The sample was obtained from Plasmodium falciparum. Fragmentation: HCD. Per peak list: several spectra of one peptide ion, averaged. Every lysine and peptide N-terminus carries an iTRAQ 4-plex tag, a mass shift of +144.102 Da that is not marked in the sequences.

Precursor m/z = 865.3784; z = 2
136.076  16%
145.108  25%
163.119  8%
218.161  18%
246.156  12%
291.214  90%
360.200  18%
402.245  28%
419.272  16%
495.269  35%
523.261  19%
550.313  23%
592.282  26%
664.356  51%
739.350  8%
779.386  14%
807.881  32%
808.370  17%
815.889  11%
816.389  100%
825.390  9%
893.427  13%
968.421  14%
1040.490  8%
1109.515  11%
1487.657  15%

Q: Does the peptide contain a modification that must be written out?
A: Yes, the peptide has phosphorylation on S4.

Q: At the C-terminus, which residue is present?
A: K (lysine).

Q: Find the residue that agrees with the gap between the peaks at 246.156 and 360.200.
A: Gap 114.044: asparagine (N), residue mass 114.043.

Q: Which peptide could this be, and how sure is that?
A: TNYS[+79.9663]FNDNMQK
ID confidence: near certain, 99%

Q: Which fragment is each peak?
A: 816.389 [precursor-H3PO4++]; 291.214 [y1]; 664.356 [y4]; 495.269 [a3]; 402.245 [y2-NH3]; 592.282 [b4-H3PO4]; 145.108 [tag ion]; 550.313 [y3]; 523.261 [b3]; 360.200 [b2]; 218.161 [a1]; 419.272 [y2]; 136.076 [imm(Y)]; 968.421 [b7-H3PO4]; 779.386 [y5]; 893.427 [y6]; 246.156 [b1]; 1109.515 [y8-H3PO4]; 1040.490 [y7]; 739.350 [b5-H3PO4]

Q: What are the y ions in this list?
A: y1, y2, y3, y4, y5, y6 and y7.

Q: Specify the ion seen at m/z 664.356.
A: Assignment for m/z 664.356: y4, i.e. the last 4 residues (NMQK), charge 1+.